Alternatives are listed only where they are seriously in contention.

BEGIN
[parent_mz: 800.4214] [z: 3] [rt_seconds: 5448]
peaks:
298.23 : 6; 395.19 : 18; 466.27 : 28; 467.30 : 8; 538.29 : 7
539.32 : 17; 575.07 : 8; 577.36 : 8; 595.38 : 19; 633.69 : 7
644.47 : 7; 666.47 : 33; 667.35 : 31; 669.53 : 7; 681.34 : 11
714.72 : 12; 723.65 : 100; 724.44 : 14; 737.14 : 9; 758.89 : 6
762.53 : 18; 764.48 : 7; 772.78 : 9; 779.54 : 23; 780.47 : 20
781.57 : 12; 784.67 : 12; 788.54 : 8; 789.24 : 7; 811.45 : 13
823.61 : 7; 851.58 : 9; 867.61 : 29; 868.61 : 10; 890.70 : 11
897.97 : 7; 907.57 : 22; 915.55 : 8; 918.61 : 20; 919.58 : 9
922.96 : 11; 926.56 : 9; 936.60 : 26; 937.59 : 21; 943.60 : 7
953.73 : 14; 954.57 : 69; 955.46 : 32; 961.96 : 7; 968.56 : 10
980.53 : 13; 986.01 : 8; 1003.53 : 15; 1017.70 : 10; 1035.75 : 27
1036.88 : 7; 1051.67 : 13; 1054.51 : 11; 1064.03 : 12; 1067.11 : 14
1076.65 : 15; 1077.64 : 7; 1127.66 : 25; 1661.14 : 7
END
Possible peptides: {"ATTPGQLEGVPAELQQLAEAFTK": "confident, 99%"}
Mods: none
Molecular formula: C106H171N27O36
Calculated monoisotopic mass: 2398.2380 Da
Species: Trypanosoma brucei
Precursor neutral mass: 2398.242 Da
Peak identities: 395.19 is y3 | 466.27 is y4 | 595.38 is y5 | 298.23 is y5 2+ | 666.47 is y6 | 779.54 is y7 | 907.57 is y8 | 1035.75 is y9 | 575.07 is y10 2+ | 723.65 is y13 2+ | 922.96 is y17 2+ | 1064.03 is y20 2+ | 669.53 is b7 | 954.57 is b10 | 1051.67 is b11 | 867.61 is b17 2+ | 1076.65 is b21 2+ | 577.36 is y5-H2O | 762.53 is y7-NH3 | 1017.70 is y9-H2O | 538.29 is b6-H2O | 539.32 is b6-NH3 | 936.60 is b10-H2O | 926.56 is a10 | 467.30 is y4 13C | 955.46 is b10 13C | 1036.88 is y9 13C

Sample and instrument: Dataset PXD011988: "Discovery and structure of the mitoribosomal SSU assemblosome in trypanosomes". The sample comes from Trypanosoma brucei brucei TREU927. Experimental condition: strain: TREU927; material: affinity-purified mitoribosomal small subunit assembly intermediate. The peptides come from proteins digested with trypsin. MS used: LTQ Orbitrap Elite. Fragment m/z values are accurate only to about 0.5.